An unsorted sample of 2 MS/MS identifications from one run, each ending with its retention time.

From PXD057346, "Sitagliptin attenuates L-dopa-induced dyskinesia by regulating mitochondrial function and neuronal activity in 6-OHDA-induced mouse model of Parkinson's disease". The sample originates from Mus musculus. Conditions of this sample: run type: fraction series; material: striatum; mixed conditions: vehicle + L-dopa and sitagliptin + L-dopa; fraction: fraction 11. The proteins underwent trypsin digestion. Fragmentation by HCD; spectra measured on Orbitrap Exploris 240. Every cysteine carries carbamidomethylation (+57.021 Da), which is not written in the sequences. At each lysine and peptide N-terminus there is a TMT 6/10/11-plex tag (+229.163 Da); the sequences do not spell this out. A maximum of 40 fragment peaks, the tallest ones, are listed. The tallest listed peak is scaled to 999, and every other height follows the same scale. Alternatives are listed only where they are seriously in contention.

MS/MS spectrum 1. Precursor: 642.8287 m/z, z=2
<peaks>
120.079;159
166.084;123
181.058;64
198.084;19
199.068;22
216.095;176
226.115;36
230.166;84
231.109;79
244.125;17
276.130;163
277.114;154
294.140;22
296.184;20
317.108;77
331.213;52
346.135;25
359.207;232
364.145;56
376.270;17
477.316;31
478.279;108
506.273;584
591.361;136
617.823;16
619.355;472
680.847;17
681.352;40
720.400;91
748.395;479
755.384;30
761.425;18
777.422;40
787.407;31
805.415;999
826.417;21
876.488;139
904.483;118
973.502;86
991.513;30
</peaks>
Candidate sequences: {"EFIEGVSQF": 0.99}
Interpreted peaks:
<peaks>
120.079;159 = imm. F
166.084;123 = y1
181.058;64 = n/a
198.084;19 = internal SQ-H2O
199.068;22 = n/a
216.095;176 = internal SQ
226.115;36 = internal GVS-H2O
230.166;84 = cleaved tag
231.109;79 = n/a
244.125;17 = internal GVS
276.130;163 = y2-H2O
277.114;154 = y2-NH3
294.140;22 = y2
296.184;20 = n/a
317.108;77 = n/a
331.213;52 = a1
346.135;25 = n/a
359.207;232 = b1
364.145;56 = y3-NH3
376.270;17 = n/a
477.316;31 = n/a
478.279;108 = a2
506.273;584 = b2
591.361;136 = a3
617.823;16 = n/a
619.355;472 = b3
680.847;17 = n/a
681.352;40 = n/a
720.400;91 = a4
748.395;479 = b4
755.384;30 = n/a
761.425;18 = n/a
777.422;40 = a5
787.407;31 = b5-H2O
805.415;999 = b5
826.417;21 = n/a
876.488;139 = a6
904.483;118 = b6
973.502;86 = b7-H2O
991.513;30 = b7
</peaks>
Retention time: 94.0 min

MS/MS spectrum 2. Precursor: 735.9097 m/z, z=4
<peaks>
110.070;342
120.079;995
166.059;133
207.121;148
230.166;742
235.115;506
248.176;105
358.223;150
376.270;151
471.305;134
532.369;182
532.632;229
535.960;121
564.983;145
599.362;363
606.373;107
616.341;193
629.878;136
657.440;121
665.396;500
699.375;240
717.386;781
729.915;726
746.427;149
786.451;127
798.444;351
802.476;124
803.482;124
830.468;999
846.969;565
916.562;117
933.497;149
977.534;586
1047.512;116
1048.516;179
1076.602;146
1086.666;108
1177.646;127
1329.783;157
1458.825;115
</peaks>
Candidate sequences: {"ISGETIFVTAPHEATAGIIGVN(deam)RK": 0.98}
Interpreted peaks:
<peaks>
110.070;342 = imm. H
120.079;995 = imm. F
166.059;133 = n/a
207.121;148 = internal PH-CO
230.166;742 = cleaved tag
235.115;506 = internal PH
248.176;105 = n/a
358.223;150 = n/a
376.270;151 = y1
471.305;134 = n/a
532.369;182 = y2
532.632;229 = y13+++
535.960;121 = n/a
564.983;145 = y14+++
599.362;363 = n/a
606.373;107 = n/a
616.341;193 = b4
629.878;136 = y10++
657.440;121 = n/a
665.396;500 = y11++
699.375;240 = b5-H2O
717.386;781 = b5
729.915;726 = y12++
746.427;149 = n/a
786.451;127 = y5-NH3
798.444;351 = y13++
802.476;124 = a6
803.482;124 = y5
830.468;999 = b6
846.969;565 = y14++
916.562;117 = y6
933.497;149 = n/a
977.534;586 = b7
1047.512;116 = n/a
1048.516;179 = n/a
1076.602;146 = b8
1086.666;108 = y8
1177.646;127 = b9
1329.783;157 = y11
1458.825;115 = y12
</peaks>
Retention time: 75.8 min